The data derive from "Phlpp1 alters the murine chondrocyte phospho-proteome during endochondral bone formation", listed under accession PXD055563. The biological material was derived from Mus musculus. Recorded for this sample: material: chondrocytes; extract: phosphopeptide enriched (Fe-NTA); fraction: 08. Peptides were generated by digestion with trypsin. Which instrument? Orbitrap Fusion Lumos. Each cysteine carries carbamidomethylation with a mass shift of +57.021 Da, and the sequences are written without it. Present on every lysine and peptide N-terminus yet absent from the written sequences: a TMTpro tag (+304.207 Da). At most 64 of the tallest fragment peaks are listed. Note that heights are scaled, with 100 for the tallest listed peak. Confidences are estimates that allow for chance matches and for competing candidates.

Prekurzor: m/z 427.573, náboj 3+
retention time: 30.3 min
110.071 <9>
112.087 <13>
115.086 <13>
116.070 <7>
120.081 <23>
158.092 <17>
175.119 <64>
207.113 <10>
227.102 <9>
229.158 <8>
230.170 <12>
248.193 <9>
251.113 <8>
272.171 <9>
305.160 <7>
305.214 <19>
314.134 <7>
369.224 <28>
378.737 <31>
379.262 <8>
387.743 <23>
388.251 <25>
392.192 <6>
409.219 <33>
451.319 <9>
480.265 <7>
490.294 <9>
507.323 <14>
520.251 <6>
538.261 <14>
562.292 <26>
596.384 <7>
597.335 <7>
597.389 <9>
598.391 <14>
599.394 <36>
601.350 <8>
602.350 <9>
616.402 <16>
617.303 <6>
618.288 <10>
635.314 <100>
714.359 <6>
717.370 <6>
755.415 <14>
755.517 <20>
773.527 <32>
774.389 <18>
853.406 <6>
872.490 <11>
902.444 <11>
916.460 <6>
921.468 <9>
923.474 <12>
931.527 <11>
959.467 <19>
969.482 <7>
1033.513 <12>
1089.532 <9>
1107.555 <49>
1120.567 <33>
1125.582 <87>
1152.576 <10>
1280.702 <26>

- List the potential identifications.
  GQRPESFR
P(correct): 99%

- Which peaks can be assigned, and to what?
  y5+ (635.314) | y1+ (175.119) | y3+ (409.219) | prec+ (1280.702) | imm(F) (120.081) | whole tag (305.214) | y6-NH3+ (774.389) | y1-NH3+ (158.092) | y4+ (538.261) | imm(R-NH3) (112.087) | y7-NH3+ (902.444) | b5+ (872.490) | y5-NH3+ (618.288) | b2+ (490.294) | b6++ (480.265) | internal PES (314.134) | y2-NH3+ (305.160) | y5-H2O+ (617.303) | y4-H2O+ (520.251) | y3-NH3+ (392.192)

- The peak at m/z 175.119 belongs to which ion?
  Ion y1+ is the peak at m/z 175.119: the last residue (R), charge 1+.